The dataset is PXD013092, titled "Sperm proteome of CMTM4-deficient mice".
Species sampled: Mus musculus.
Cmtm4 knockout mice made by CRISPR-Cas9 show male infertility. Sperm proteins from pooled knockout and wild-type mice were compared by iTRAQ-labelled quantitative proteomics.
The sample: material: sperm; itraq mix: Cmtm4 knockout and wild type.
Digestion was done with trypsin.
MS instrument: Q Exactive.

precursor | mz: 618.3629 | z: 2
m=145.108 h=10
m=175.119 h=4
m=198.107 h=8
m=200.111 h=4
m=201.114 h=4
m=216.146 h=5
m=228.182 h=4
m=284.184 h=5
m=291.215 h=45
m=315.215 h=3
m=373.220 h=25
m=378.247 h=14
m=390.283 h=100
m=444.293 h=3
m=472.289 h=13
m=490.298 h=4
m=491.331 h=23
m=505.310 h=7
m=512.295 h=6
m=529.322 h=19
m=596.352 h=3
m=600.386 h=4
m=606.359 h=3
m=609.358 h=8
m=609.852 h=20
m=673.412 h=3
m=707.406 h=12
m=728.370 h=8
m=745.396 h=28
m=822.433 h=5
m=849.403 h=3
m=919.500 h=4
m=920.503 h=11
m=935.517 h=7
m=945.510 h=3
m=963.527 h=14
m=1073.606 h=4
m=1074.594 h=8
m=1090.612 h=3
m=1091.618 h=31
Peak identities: 145.108: whole tag; 291.215: y1; 378.247: y2; 491.331: y3; 512.295: b3-17; 529.322: b3; 606.359: y4; 609.358: p-18^2; 609.852: p-17^2; 707.406: y5; 728.370: b5-17; 745.396: b5; 822.433: y6; 935.517: y7; 945.510: b7
Best candidate: (itraq4)-RIDTDLSK(itraq4)
Estimated confidence: 99%
Runners-up: nothing close
Precursor mass error: -1.0 ppm
Matched intensity: 43%
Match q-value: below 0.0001
Protein match: Succinate dehydrogenase [ubiquinone] iron-sulfur subunit, mitochondrial (Sdhb, Q9CQA3)
Residues: 118-125
Taxon: Mus musculus